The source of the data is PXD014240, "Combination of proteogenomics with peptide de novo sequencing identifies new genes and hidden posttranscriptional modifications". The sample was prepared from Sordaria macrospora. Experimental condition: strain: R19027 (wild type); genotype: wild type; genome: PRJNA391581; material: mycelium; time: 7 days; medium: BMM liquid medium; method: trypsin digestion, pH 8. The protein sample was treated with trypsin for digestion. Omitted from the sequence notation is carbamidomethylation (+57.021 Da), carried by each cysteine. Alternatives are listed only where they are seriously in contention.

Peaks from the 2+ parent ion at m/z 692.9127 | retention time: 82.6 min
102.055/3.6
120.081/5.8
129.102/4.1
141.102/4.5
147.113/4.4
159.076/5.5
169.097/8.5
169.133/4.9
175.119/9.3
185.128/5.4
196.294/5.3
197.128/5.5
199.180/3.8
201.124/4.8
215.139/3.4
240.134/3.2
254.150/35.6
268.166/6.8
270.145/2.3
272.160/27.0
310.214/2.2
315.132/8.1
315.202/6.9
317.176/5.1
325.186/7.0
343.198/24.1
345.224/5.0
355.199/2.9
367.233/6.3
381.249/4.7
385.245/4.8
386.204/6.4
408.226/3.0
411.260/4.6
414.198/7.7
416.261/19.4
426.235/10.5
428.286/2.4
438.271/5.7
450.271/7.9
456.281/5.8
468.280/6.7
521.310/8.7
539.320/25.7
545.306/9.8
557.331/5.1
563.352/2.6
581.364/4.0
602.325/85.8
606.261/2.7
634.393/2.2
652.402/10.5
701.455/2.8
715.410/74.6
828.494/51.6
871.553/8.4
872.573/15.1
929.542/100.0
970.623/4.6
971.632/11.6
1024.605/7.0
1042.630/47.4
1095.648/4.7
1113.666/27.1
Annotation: 102.055 imm. E, 159.076 b2, 175.119 y1, 185.128 internal LA, 197.128 internal LT-H2O, 201.124 internal SL, 215.139 internal LT, 254.150 b3-H2O, 272.160 b3, 315.202 a4, 325.186 b4-H2O, 343.198 b4, 345.224 y3, 385.245 internal SLAL, 416.261 y4, 428.286 a5, 438.271 b5-H2O, 456.281 b5, 539.320 b6-H2O, 545.306 y5, 557.331 b6, 602.325 y6, 652.402 b7-H2O, 715.410 y7, 828.494 y8, 929.542 y9, 1042.630 y10, 1095.648 y11-H2O, 1113.666 y11
Hits:
1. ASLALTILGEAGLR | 99%
PTMs: none
Molecular formula: C61H109N17O19
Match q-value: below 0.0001
Protein match: TATA-binding protein interacting (TIP20) domain-containing protein (SMACR_07972, A0A8S8ZMD9)
Protein positions: 939-952
Protein's organism: Sordaria macrospora
Order not shown by the fragments: A1-S2, G12-L13
Probable second peptide in the scan: AGADVVGLASGLLLK [z=2] - 147.113 y1, 315.132 b4, 414.198 b5, 701.455 y7, 970.623 y10